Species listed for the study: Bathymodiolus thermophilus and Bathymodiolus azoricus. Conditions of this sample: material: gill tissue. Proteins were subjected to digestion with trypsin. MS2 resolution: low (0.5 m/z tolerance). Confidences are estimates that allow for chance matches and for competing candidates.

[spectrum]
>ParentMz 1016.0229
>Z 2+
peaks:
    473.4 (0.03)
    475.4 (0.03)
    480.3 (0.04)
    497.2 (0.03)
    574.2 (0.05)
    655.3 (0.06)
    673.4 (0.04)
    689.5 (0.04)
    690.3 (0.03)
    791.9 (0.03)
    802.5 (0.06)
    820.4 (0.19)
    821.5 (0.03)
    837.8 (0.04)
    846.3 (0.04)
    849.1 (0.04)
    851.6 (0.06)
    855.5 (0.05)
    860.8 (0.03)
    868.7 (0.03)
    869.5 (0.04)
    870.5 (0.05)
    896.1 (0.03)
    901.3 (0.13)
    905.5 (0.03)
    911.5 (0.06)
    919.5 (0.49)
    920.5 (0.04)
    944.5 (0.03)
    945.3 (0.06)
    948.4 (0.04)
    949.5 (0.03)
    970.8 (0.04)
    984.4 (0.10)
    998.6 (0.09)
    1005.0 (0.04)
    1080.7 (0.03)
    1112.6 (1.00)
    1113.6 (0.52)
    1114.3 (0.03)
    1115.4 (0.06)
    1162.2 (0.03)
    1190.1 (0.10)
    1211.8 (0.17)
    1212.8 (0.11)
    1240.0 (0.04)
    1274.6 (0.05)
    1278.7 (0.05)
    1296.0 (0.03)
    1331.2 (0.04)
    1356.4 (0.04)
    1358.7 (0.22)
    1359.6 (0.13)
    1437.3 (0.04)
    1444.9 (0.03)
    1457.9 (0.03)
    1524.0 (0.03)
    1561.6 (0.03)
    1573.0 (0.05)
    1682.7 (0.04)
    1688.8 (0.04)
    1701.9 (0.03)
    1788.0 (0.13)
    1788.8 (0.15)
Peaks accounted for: b5 574.2 | b6-H2O 655.3 | b6 673.4 | b7-H2O 802.5 | b7 820.4 | b7 iso1 821.5 | y15 2+ 851.6 | y16 2+ or b8-H2O 901.3 | b8 919.5 | b8 iso1 920.5 | b9-H2O or y9-NH3 998.6 | y10 1112.6 | y10 iso1 1113.6 | y11 1211.8 | y11 iso1 1212.8 | y12 1358.7 | y12 iso1 1359.6 | y13 1457.9 | b14 1561.6 | y14 1573.0 | y15 1701.9 | b16 1788.0
Peptide: VMVEDVM[+15.9949]VPDSTEILLPK
Confidence in the match: near certain, 99%
PTMs: oxidation on M7; Elemental formula: C89H151N19O30S2; Monoisotopic mass: 2030.0316 Da; Error: -0.2 ppm; Explained intensity: 66%; Bonds covered: 8 of 17; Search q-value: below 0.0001; Precursor neutral mass: 2030.031 Da; Residues the ladder does not order: V1-V3, P9-I14, P17-K18